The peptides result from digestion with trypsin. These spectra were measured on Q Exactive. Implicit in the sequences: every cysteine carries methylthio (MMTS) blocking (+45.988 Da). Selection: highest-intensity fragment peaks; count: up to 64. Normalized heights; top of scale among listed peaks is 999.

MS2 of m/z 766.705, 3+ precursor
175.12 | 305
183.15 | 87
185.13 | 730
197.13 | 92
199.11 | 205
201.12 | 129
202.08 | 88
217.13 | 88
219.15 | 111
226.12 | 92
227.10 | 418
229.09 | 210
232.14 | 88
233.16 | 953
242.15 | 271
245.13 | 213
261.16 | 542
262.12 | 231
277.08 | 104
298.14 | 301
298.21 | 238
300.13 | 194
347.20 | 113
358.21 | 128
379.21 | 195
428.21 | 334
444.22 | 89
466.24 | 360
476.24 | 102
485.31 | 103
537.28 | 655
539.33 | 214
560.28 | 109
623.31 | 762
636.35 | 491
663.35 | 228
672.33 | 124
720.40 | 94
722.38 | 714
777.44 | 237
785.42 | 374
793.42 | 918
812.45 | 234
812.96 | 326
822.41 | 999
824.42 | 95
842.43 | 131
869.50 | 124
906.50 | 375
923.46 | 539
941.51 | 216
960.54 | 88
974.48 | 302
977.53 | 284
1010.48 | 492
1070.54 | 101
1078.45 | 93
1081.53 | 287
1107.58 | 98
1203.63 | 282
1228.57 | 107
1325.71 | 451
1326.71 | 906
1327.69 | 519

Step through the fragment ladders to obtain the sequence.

The neutral mass is 2297.093 Da for the 3+ precursor at m/z 766.705.

y ions read from the C-terminal end; the starting point is water plus a proton (19.018):
y1 175.12: +156.10 = R
y2 232.14: +57.02 = G
y3 379.21: +147.07 = F
y4 466.24: +87.03 = S
y5 537.28: +71.04 = A
y6 636.35: +99.07 = V
y(n) 822.41: +186.06 = a mass that would fit W, or A + D, or E + G
y(n) 923.46: +101.05 = T
y(n) 1010.48: +87.02 = S
y(n) 1081.53: +71.05 = A
y(n) 1228.57: +147.04 = M(+15.99)
End of the y ladder to MH+: 1069.53 = a gap that this step does not resolve

Here is the b series, read from the N-terminus and starting from a proton (1.007):
b2 185.13: +184.12 = a mass that would fit A + L/I
b3 242.15: +57.02 = G
b(n) 428.21: +186.06 = a mass that would fit W, or A + D, or E + G
b(n) 672.33: +244.12 = a mass that would fit F + P, or L/I + M
b(n) 785.42: +113.09 = L/I
b(n) 842.43: +57.01 = G
b(n) 941.51: +99.08 = V
b(n) 1070.54: +129.03 = E

What the steps support is [184.12 Da]G[186.06 Da][244.12 Da]LGVEM(ox)AST[186.06 Da]VASFGR; they leave the rest open. L = Leu or Ile.

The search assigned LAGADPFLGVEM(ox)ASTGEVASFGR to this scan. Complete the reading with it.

Gap 184.12 -> LA (184.121)
Gap 186.06 -> AD (186.064)
Gap 244.12 -> PF (244.121)
Gap 186.06 -> GE (186.064)
Whole peptide: calculated 2297.100 Da, measured 2297.093.

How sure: secure, 99%
Annotation: 175.12 -> y1+ +R, 232.14 -> y2+ +G, 379.21 -> y3+ +F, 466.24 -> y4+ +S, 537.28 -> y5+ +A, 636.35 -> y6+ +V, 822.41 -> y8+ +GE, 923.46 -> y9+ +T, 1010.48 -> y10+ +S, 1081.53 -> y11+ +A, 1228.57 -> y12+ +M(ox), 185.13 -> b2+ +LA, 242.15 -> b3+ +G, 428.21 -> b5+ +AD, 672.33 -> b7+ +PF, 785.42 -> b8+ +L, 842.43 -> b9+ +G, 941.51 -> b10+ +V, 1070.54 -> b11+ +E, 824.42 -> b9-H2O+, 358.21 -> int PFL